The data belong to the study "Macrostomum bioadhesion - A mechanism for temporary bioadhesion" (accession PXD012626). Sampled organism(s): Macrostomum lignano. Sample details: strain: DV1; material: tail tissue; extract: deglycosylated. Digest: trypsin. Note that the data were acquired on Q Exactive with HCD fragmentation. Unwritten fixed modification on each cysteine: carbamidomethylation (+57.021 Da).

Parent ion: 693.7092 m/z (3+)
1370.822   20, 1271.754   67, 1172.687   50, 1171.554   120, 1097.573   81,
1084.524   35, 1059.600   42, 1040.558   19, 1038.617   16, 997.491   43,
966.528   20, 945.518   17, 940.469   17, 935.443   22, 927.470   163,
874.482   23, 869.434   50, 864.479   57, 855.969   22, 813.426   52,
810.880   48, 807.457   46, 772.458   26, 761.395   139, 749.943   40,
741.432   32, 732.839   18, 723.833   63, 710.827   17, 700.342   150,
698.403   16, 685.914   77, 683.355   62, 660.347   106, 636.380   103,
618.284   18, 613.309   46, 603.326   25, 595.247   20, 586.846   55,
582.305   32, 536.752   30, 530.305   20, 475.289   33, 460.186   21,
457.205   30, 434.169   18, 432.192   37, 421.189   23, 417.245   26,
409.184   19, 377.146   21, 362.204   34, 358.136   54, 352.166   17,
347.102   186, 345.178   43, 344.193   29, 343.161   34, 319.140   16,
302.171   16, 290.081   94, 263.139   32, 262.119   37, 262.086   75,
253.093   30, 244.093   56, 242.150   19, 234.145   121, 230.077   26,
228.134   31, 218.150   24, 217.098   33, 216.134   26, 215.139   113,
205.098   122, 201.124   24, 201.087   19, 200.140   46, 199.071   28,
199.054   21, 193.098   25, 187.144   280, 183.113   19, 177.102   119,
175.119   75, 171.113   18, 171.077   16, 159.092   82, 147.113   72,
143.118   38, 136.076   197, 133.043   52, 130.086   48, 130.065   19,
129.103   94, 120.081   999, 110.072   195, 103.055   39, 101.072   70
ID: FGFNDQVVIMRPTVLQSK
Chance of being right: 99%
Formula: C94H151N25O26S
Calculated mass: 2078.0983 Da
Measured neutral mass: 2078.106 Da
Residues the ladder does not order: M10-R11, P12-V14
Annotation: imm. Q (101.072) | imm. F (120.081) | y1-H2O (129.103) | y1-NH3 (130.086) | y1 (147.113) | a2 (177.102) | b2 (205.098) | y2-H2O (216.134) | y2 (234.145) | internal GFN (319.140) | internal DQV (343.161) | y3-H2O (344.193) | y3-NH3 (345.178) | b3 (352.166) | internal NDQ (358.136) | y3 (362.204) | internal FND (377.146) | internal GFND (434.169) | internal NDQV (457.205) | y4 (475.289) | y9^2+ (530.305) | y10^2+ (586.846) | y11^2+ (636.380) | y12^2+ (685.914) | y13-NH3^2+ (741.432) | y13^2+ (749.943) | y7 (772.458) | y14^2+ (807.457) | y15-NH3^2+ (855.969) | y15^2+ (864.479) | y17^2+ (966.528) | y9 (1059.600) | y10 (1172.687) | y11 (1271.754) | y12 (1370.822)